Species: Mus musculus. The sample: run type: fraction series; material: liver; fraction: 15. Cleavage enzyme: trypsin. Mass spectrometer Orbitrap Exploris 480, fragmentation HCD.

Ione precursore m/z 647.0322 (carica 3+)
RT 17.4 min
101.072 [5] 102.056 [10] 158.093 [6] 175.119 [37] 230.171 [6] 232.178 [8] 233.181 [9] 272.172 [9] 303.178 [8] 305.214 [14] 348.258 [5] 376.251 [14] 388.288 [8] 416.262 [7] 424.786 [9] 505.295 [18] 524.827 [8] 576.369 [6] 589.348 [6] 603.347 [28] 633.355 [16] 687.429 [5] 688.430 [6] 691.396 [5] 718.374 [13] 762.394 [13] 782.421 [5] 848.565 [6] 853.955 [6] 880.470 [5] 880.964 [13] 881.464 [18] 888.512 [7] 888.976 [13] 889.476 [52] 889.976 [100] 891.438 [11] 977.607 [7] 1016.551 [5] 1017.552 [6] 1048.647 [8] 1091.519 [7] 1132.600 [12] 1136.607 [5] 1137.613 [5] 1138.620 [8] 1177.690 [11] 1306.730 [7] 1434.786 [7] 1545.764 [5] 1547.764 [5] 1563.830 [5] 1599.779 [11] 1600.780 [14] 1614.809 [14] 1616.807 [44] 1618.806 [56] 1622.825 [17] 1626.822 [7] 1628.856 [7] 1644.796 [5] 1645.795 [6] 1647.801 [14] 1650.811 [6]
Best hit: [TMTpro]-AEQEEAEK[TMTpro]LQR, 99%
Modified residues: a TMTpro tag on the N-terminus and a TMTpro tag on K8 | Molecular formula: C70[13C]14H141N19[15N]4O28 | Monoisotopic mass: 1938.0667 Da | Error: +4.1 ppm | Share of listed intensity explained: 31% | Backbone bonds with an ion: 10 of 10 | Species: Mus musculus | Observed mass: 1938.075 Da
Peak identities:
| m/z | ion |
|---|---|
| 101.072 | imm(Q) |
| 102.056 | imm(E) |
| 158.093 | y1-NH3 |
| 175.119 | y1 |
| 303.178 | y2 |
| 305.214 | tag ion |
| 348.258 | a1 |
| 376.251 | b1 |
| 416.262 | y3 |
| 424.786 | y4++ |
| 505.295 | b2 |
| 524.827 | y6++ |
| 589.348 | y7++ |
| 633.355 | b3 |
| 762.394 | b4 |
| 782.421 | y10++ |
| 848.565 | y4 |
| 891.438 | b5 |
| 977.607 | y5 |
| 1048.647 | y6 |
| 1091.519 | b7 |
| 1177.690 | y7 |
| 1306.730 | y8 |
| 1434.786 | y9 |
| 1563.830 | y10 |